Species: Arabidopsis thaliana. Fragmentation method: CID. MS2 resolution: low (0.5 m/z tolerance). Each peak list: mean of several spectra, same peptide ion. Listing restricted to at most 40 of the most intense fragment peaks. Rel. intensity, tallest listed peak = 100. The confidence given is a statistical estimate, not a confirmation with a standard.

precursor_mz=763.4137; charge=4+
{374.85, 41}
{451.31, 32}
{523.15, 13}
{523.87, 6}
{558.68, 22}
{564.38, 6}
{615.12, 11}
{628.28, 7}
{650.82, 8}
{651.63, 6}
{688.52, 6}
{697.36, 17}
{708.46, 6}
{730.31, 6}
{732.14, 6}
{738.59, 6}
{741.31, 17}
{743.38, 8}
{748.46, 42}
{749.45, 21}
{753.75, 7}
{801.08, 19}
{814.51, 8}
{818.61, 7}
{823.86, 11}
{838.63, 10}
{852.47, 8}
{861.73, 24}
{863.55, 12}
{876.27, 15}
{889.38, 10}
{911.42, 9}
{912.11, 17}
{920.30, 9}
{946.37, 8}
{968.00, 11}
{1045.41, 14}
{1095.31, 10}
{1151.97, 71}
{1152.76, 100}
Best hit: [+304.2054]-EDGIVAGVALADM[+15.9949]IFEHVDPSLK[+304.2054]
Probability: 0.99
Mods: an iTRAQ 8-plex tag on the N-terminus, oxidation on M13 and an iTRAQ 8-plex tag on K23 | Matched intensity: 52% | Cleavages seen: 12 of 22 | Source protein: Nicotinate-nucleotide pyrophosphorylase [carboxylating], chloroplastic (QPT, Q9ZU32) | Location: 85-107 | Species: Arabidopsis thaliana | Stretches of unproven order: E1-A6, V8-A9, M13-I14, E16-V18, P20-S21
Annotation:
y1	451.31
y2	564.38
y4	748.46
y4 2+	374.85
y5	863.55
y9 2+	688.52
y12 2+	876.27
y13 2+	911.42
y14 2+	968.00
b6	889.38
b7	946.37
b11 2+	650.82
b12 2+	708.46
b14 2+	838.63
b15 2+	912.11
b19 2+	1151.97
y4-H2O	730.31
b8 or b17 2+	1045.41
y4 13C	749.45